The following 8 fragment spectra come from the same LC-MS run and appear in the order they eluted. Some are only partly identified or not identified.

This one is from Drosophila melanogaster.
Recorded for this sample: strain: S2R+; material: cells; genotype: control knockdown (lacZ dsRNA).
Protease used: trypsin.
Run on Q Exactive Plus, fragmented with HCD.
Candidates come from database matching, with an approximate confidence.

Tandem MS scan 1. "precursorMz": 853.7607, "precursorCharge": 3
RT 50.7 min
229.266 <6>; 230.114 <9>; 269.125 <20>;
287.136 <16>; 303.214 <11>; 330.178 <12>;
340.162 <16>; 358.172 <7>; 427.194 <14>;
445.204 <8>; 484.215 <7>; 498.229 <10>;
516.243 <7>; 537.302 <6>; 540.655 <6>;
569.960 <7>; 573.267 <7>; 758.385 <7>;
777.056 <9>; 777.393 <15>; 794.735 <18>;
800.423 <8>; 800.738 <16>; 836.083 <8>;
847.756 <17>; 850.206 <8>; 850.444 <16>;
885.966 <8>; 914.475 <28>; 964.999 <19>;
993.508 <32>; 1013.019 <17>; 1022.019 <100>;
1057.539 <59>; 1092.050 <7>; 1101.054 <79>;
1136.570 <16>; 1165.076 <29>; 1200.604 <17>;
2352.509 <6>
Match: SAAGASAGGTGATTGGGGATGGGGPVRVDRK isolated at M+1, probability 90%
Explained peaks: 230.114: b3+; 269.125: b4-H2O+; 287.136: b4+; 303.214: y2+; 330.178: a5+; 340.162: b5-H2O+; 358.172: b5+; 427.194: b6-H2O+; 445.204: b6+; 498.229: b7-H2O+; 516.243: b7+; 573.267: b8+; 777.056: y28+++; 777.393: y28+++ 13C; 800.738: y29+++; 847.756: precursor-NH3+++; 850.444: y19++; 885.966: y20++; 914.475: y21++; 964.999: y22++; 993.508: y23++; 1013.019: y24-H2O++; 1022.019: y24++; 1057.539: y25++; 1092.050: y26-H2O++; 1101.054: y26++; 1136.570: y27++; 1165.076: y28++; 1200.604: y29++

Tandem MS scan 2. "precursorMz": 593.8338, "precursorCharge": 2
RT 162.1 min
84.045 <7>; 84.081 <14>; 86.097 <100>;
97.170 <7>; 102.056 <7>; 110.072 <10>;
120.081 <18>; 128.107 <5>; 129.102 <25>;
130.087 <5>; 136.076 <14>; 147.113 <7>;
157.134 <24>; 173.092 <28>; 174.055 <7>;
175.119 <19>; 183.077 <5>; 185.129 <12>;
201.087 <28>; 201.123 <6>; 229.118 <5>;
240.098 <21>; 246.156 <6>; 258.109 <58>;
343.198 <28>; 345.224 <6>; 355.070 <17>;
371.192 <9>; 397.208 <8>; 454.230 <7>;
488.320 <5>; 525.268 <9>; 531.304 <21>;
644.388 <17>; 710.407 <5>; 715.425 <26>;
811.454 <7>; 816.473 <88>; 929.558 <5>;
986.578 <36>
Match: (+26)-SSGITAIWVAR, probability 80%
Explained peaks: 86.097: Imm-L/I; 157.134: internal-AI-CO; 173.092: a2+; 175.119: y1+; 183.077: b2-H2O+; 185.129: internal-AI; 201.087: b2+; 240.098: b3-H2O+; 246.156: y2+; 258.109: b3+; 343.198: a4+; 345.224: y3+; 371.192: b4+; 454.230: b5-H2O+; 525.268: b6-H2O+; 531.304: y4+; 644.388: y5+; 715.425: y6+; 816.473: y7+; 929.558: y8+; 986.578: y9+

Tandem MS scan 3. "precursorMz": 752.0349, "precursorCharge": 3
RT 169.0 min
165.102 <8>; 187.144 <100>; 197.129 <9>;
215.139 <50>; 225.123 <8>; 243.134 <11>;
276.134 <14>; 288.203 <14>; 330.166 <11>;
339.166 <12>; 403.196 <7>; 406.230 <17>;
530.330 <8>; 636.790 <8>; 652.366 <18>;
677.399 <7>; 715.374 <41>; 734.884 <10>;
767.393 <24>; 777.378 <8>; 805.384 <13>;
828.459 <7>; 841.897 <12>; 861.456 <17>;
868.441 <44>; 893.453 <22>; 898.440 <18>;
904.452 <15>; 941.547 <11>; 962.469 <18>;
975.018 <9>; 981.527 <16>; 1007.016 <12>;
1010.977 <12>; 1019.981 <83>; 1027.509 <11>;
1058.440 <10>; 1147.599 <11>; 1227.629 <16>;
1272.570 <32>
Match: TLDQLERDDGELTDFVSTAK isolated at M+1, probability 99%
Explained peaks: 187.144: a2+; 197.129: b2-H2O+; 215.139: b2+; 225.123: internal-LE-H2O; 243.134: internal-LE; 330.166: b3+; 406.230: y4+; 636.790: b11++; 652.366: y6+; 767.393: y7+; 777.378: y14++; 841.897: y15++; 868.441: y8+; 898.440: y16++; 962.469: y17++; 981.527: y9+; 1010.977: y18-H2O++; 1019.981: y18++; 1272.570: b11+

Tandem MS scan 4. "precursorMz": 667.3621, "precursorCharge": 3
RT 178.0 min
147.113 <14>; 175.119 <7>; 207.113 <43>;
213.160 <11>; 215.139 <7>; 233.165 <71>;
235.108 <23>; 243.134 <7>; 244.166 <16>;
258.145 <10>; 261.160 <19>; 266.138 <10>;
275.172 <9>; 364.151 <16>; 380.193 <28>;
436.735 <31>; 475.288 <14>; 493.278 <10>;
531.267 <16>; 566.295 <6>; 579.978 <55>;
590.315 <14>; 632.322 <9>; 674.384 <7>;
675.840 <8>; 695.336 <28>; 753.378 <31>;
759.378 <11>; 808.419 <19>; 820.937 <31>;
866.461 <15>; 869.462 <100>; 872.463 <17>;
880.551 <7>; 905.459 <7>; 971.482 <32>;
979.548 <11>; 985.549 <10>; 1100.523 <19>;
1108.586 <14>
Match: FLPPAQHVELLYDSLQK isolated at M+2, probability 99%
Explained peaks: 147.113: y1+; 215.139: internal-EL-CO; 233.165: a2+; 243.134: internal-EL; 258.145: y2-NH3+; 261.160: b2+; 275.172: y2+; 475.288: y4+; 531.267: internal-PPAQH; 579.978: y15+++; 590.315: y5+; 753.378: y6+; 820.937: y14++; 866.461: y7+; 869.462: y15++; 979.548: y8+; 1108.586: y9+

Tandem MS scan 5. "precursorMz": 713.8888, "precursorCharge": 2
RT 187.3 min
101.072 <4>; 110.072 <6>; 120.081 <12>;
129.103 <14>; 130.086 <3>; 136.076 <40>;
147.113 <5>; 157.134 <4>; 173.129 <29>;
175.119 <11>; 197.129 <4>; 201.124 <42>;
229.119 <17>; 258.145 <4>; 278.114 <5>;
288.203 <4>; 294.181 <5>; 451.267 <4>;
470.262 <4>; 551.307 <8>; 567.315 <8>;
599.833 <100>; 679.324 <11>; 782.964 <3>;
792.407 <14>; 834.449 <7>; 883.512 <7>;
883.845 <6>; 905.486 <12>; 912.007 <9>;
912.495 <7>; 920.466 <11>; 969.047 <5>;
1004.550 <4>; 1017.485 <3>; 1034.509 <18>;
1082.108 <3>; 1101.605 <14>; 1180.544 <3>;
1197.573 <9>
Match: DLPPVAGSIIW(diox)AR, probability 80%
Explained peaks: 175.119: y1+; 197.129: internal-PV; 201.124: a2+; 229.119: b2+; 258.145: internal-GSI; 294.181: internal-PPV; 551.307: y10++; 599.833: y11++; 834.449: y7+; 905.486: y8+; 1004.550: y9+; 1101.605: y10+

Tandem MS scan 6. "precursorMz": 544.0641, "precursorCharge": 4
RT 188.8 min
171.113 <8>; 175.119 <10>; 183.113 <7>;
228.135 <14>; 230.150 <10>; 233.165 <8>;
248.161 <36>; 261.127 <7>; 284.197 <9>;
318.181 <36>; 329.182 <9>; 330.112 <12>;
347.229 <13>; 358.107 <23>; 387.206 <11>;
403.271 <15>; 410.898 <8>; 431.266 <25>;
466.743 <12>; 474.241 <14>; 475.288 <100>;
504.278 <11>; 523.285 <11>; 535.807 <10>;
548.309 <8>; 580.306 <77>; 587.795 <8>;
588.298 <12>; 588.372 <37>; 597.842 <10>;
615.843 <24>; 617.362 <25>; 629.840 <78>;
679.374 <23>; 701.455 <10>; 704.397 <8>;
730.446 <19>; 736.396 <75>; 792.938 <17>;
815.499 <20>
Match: IM(ox)VHLGQHLNVVNLLGAVTK isolated at M+1, probability 98%
Explained peaks: 171.113: internal-LG; 228.135: internal-LN; 230.150: y2-H2O+; 248.161: y2+; 261.127: b2+; 284.197: internal-LLG; 329.182: internal-GAVT; 347.229: y3+; 387.206: b10+++; 466.743: b8++; 475.288: y5+; 523.285: b9++; 580.306: b10++; 588.372: y6+; 629.840: b11++; 679.374: b12++; 701.455: y7+; 736.396: b13++; 792.938: b14++; 815.499: y8+

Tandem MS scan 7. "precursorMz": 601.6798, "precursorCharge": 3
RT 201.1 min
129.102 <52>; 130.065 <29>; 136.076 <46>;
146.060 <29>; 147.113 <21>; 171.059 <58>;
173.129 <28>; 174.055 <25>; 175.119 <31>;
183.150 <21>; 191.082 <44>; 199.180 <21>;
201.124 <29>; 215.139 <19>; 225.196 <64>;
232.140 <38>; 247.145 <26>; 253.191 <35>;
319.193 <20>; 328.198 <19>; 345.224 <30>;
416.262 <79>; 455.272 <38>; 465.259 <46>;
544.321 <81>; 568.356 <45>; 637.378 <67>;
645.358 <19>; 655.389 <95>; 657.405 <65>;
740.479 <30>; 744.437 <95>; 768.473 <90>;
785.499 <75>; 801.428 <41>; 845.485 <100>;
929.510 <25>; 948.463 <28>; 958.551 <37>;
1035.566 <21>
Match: RLNALSLW(kyn)TSLQALGR, probability 90%
Explained peaks: 173.129: internal-LS-CO; 175.119: y1+; 201.124: internal-LS; 232.140: y2+; 319.193: b6-H2O++; 328.198: b6++; 345.224: y3+; 416.262: y4+; 455.272: b4+; 544.321: y5+; 568.356: b5+; 637.378: b6-H2O+; 655.389: b6+; 657.405: y6+; 740.479: a7+; 744.437: y7+; 768.473: b7+; 845.485: y8+; 958.551: b8+; 1035.566: y9+

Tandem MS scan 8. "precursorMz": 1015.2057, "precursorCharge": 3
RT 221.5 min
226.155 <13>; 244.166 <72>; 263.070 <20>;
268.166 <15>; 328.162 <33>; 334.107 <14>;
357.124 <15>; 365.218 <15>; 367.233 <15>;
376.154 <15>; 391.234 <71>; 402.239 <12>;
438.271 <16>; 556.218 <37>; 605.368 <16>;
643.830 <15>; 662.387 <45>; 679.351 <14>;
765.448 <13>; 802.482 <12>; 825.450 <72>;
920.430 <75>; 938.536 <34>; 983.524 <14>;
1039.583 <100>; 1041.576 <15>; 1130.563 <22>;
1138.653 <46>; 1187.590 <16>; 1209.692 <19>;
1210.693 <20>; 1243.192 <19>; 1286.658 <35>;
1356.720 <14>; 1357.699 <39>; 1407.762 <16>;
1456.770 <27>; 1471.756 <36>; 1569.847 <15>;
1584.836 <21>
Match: AQQC(nem)PGPLPLGVAVIDM(ox)AVTLYGTIFPK isolated at M+3, probability 99%
Explained peaks: 226.155: y2-H2O+; 244.166: y2+; 263.070: internal-DM(ox); 268.166: internal-GPL; 328.162: b3+; 334.107: internal-DM(ox)A; 357.124: internal-QC(nem); 365.218: internal-PGPL; 367.233: internal-PLGV; 376.154: internal-IDM(ox); 391.234: y3+; 438.271: internal-PLGVA; 556.218: b4+; 605.368: y5+; 662.387: y6+; 825.450: y7+; 920.430: b8+; 938.536: y8+; 1039.583: y9+; 1130.563: b10+; 1138.653: y10+; 1187.590: b11+; 1209.692: y11+; 1210.693: y11+ 13C; 1243.192: y24++; 1286.658: b12+; 1356.720: y12+; 1357.699: b13+; 1407.762: y13-CH4SO+; 1456.770: b14+; 1471.756: y13+; 1569.847: b15+; 1584.836: y14+